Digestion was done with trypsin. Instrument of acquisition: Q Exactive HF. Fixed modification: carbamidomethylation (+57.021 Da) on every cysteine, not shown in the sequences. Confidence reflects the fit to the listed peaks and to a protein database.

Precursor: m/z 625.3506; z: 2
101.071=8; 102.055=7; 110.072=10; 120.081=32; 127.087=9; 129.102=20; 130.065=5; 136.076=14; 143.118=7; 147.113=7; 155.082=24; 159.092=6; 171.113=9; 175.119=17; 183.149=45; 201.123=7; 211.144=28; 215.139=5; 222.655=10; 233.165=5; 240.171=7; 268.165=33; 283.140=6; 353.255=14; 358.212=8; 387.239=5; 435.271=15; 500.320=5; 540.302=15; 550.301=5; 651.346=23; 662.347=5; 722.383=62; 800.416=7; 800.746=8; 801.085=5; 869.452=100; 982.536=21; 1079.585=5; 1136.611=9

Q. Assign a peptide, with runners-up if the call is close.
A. LGPLFATDIFR (99%)

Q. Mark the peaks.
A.
869.452: y7
722.383: y6
183.149: int PL-28
268.165: b3
120.081: immonium F
211.144: int PL
155.082: int GP
651.346: y5
982.536: y8
175.119: y1
435.271: y3
540.302: y9^2+
127.087: int GP-28
1136.611: y10
171.113: b2
358.212: int PLF
240.171: a3
143.118: a2
550.301: y4
1079.585: y9

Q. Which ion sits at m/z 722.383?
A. That peak, m/z 722.383, is y6: the last 6 residues (ATDIFR), charge 1+.

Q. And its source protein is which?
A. Short-chain dehydrogenase/reductase (FRAAL3422, Q0RK92), residues 288 to 298.